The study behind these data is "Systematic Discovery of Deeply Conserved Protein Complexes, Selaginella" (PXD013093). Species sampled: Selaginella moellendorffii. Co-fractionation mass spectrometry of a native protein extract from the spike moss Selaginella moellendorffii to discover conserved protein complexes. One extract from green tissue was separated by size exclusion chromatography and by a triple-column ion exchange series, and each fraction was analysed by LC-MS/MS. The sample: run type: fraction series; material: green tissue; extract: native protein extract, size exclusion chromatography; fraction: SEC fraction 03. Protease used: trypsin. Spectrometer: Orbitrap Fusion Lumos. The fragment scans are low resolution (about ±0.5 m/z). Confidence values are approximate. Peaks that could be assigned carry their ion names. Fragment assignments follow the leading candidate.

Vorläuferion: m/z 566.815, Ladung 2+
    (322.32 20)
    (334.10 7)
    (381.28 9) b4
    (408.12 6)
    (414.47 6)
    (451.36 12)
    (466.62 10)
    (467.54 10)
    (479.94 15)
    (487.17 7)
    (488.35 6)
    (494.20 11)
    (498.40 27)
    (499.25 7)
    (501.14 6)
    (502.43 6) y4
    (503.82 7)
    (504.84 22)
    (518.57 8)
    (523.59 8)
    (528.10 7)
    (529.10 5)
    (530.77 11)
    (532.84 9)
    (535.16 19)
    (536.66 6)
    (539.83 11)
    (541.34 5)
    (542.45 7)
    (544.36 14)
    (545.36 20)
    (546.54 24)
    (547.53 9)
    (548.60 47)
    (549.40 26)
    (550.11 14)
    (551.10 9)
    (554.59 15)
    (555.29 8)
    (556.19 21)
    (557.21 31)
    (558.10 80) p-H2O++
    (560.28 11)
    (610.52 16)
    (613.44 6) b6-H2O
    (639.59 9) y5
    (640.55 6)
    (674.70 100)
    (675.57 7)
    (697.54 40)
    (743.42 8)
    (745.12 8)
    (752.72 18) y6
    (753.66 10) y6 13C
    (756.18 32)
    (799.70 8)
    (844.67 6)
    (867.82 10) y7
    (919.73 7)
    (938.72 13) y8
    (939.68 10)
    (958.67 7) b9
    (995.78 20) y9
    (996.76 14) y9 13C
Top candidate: HGADLHTLLR
Chance of being right: 99%
Mods: none; Chemical formula: C49H81N17O14; Theoretical neutral mass: 1131.6149 Da; Taxon: Selaginella moellendorffii; Observed mass: 1131.615 Da; Order taken from the database: T7-L9